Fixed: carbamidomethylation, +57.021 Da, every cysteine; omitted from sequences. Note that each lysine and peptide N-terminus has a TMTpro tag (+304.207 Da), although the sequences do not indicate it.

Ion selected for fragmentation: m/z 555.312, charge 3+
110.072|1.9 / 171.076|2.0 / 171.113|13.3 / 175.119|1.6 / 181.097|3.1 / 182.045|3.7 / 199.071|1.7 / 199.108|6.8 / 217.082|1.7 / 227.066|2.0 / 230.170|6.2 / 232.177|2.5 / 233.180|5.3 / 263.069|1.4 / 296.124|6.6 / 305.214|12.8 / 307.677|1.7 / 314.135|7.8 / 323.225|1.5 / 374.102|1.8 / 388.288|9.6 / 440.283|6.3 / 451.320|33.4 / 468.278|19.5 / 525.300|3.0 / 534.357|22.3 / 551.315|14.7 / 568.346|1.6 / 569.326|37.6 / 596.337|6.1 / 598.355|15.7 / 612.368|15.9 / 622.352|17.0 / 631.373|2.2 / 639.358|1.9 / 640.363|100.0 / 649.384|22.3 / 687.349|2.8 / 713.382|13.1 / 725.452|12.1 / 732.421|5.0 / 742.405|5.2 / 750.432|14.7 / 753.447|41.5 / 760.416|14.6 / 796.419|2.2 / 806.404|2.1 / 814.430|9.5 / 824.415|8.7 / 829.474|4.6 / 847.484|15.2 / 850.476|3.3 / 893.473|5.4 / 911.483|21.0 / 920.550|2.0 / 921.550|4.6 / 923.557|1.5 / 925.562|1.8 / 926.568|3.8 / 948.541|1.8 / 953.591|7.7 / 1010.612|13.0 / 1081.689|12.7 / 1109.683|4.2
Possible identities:
1. YTALPTDM[Oxidation]K: 0.99
Molecular formula: C62[13C]14H124N12[15N]4O22S; Share of listed intensity explained: 76%; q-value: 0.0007; Species: Python bivittatus
Ion assignments:
171.113  internal PT-CO
181.097  internal PT-H2O
199.071  internal TD-H2O
199.108  internal PT
217.082  internal TD
263.069  internal DM[Oxidation]
296.124  internal PTD-H2O
305.214  cleaved tag
314.135  internal PTD
440.283  a_1
451.320  y_1
468.278  b_1
534.357  y_2-CH4SO
551.315  b_2-H2O
569.326  b_2
598.355  y_2
612.368  a_3
622.352  b_3-H2O
640.363  b_3
649.384  y_3-CH4SO
713.382  y_3
725.452  a_4
750.432  y_4-CH4SO
753.447  b_4
796.419  y_4-H2O
814.430  y_4
847.484  y_5-CH4SO
893.473  y_5-H2O
911.483  y_5

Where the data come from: The sample was sourced from Python bivittatus. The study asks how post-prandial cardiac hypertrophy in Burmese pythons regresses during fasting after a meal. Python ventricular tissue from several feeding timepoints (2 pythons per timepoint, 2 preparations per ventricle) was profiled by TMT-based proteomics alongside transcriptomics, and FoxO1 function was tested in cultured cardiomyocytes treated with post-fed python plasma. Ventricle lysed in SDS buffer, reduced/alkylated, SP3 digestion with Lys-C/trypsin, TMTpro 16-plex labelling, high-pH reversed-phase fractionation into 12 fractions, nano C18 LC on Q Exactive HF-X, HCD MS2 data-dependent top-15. The sample: material: heart ventricle tissue; mixed: pooled feeding timepoints (TMT multiplex). Enzyme: trypsin. MS/MS acquired on Q Exactive HF-X. These are deconvoluted peaks, so an ion of higher charge, the precursor included, can appear at its 1+ m/z.